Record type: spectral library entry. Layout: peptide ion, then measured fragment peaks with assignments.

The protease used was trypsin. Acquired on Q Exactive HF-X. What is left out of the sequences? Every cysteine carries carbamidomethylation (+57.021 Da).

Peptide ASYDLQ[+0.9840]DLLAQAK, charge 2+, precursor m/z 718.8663
101.0710	23	Q immonium
102.0560	17	?
104.0530	54	?
110.0720	43	?
120.0810	80	?
128.1070	7	?
129.0660	7	?
129.1020	83	y1-H2O+
130.0650	56	?
130.0860	27	y1-NH3+
136.0760	100	Y immonium
141.1020	8	?
143.1180	11	?
147.1130	47	y1+
157.1340	14	?
159.0770	14	b2+
159.0910	15	?
159.1130	18	?
169.1340	9	?
170.0600	15	?
173.1290	65	?
175.1190	19	?
183.1490	21	?
185.1290	14	?
185.1650	9	?
187.1080	12	?
189.1060	32	?
197.1290	10	?
200.1030	9	?
201.1230	45	y2-NH3+
211.1450	10	?
213.0870	7	?
217.1000	25	?
226.1190	9	?
229.1180	12	?
233.0950	13	?
243.1340	7	?
244.1660	12	?
246.1810	12	?
249.1600	7	?
258.1450	15	?
261.0900	26	?
279.0980	9	?
294.1810	8	?
303.1200	10	?
303.4390	7	?
348.1410	11	?
372.1890	9	?
393.2500	14	?
417.2470	16	y4+
464.2870	11	?
505.2780	20	?
530.3300	9	y5+
563.3560	13	?
716.4150	12	?
735.4050	32	?
758.4410	11	y7+
806.4410	14	?
863.4630	86	?
887.4830	15	y8+
974.4920	9	?
992.5050	55	?
1115.5959	10	y10+
1123.5450	15	?
Confidence: firm

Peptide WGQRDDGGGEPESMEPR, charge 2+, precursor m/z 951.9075
112.0870	4	R-NH3 immonium
116.8570	2	?
129.4250	2	?
140.0820	3	?
158.0920	3	y1-NH3+
159.0910	3	W immonium
175.1190	8	y1+
255.1330	2	?
255.1450	14	y2-NH3+
272.1720	100	y2+
303.4210	3	?
303.4410	3	?
401.2140	3	y3+
511.2440	2	b4-NH3+
528.2680	6	b4+
532.2540	4	y4+
546.2790	4	?
574.2140	2	internal PESME
619.2310	2	?
619.2860	18	y5+
626.2680	2	b5-NH3+
643.2940	12	b5+
661.3040	2	?
741.2980	2	b6-NH3+
758.3220	54	b6+
759.3920	2	?
766.3280	3	y14++
789.4700	4	?
828.3550	3	y7-NH3+
830.3540	4	y15++
845.3820	39	y7+
855.4900	2	?
867.4820	18	?
879.4820	8	?
897.4910	19	?
905.4150	3	?
915.5020	6	?
929.9070	2	?
930.8860	3	?
933.5100	6	?
934.3860	3	?
934.8840	9	?
936.9000	3	?
942.8980	22	prec-H2O++
943.3940	35	prec-NH3++
974.4300	2	y8+
1030.4310	4	a10+
1058.4280	36	b10+
1088.4650	3	y10+
1145.4900	56	y11+
1256.5280	2	a12+
1260.5100	12	y12+
1284.5220	15	b12+
1357.5370	3	y13-H2O+
1371.5430	3	b13+
1375.5410	7	y13+
1474.6100	2	a14+
1502.5861	3	b14+
1603.6490	10	a15+
1614.6240	3	b15-NH3+
1631.3960	3	?
1631.6410	60	b15+
1699.7040	2	y16-NH3+
1746.6960	3	?
Confidence: firm